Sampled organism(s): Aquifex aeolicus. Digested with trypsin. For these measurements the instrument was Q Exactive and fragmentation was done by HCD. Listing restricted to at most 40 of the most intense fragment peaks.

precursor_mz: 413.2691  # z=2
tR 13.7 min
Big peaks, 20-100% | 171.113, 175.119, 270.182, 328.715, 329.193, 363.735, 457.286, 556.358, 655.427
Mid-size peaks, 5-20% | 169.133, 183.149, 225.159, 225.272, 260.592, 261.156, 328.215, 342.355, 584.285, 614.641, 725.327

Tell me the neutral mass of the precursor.
By the relation M = (m/z − 1.00728) × 2, M is 824.524 Da.

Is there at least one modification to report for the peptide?
Negative.

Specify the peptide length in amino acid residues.
8 residues long.

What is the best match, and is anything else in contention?
1) VAVVKPGR (confident, 99%)

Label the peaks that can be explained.
175.119 -> y1 | 329.193 -> y3 | 457.286 -> y4 | 556.358 -> y5 | 655.427 -> y6 | 328.215 -> y6(2+) | 363.735 -> y7(2+) | 171.113 -> b2 | 270.182 -> b3

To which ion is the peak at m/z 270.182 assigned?
m/z: 270.182 | Ion: b3 | Description: the first 3 residues (VAV), charge 1+

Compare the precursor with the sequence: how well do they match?
By calculation the m/z is 413.2689, which means an error of +0.5 ppm.